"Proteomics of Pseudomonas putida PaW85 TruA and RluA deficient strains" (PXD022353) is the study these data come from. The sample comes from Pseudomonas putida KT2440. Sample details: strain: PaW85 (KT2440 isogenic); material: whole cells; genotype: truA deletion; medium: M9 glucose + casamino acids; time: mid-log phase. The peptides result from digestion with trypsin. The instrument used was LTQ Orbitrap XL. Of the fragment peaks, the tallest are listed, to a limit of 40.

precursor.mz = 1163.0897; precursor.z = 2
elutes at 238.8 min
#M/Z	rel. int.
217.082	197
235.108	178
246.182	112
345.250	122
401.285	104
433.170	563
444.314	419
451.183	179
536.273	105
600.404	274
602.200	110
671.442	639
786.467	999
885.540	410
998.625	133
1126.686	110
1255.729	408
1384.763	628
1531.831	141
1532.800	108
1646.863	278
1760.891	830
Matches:
1. AYSEINDFEEQLVDAGVVVVK selected as M+1 (0.90)
Elemental formula: C104H162N24O36
Calculated monoisotopic mass: 2323.1584 Da
Matched intensity: 94%
Backbone bonds with an ion: 16 of 20
Neutral mass: 2324.165 Da (M+1 peak)
Order taken from the database: A1-Y2, S3-E4, G16-V17, V20-K21
Peak identities: internal SE = 217.082; b2 = 235.108; y2 = 246.182; y3 = 345.250; b4-H2O = 433.170; y4 = 444.314; b4 = 451.183; y6 = 600.404; y7 = 671.442; y8 = 786.467; y9 = 885.540; y10 = 998.625; y11 = 1126.686; y12 = 1255.729; y13 = 1384.763; y14 = 1531.831; y15 = 1646.863; y16 = 1760.891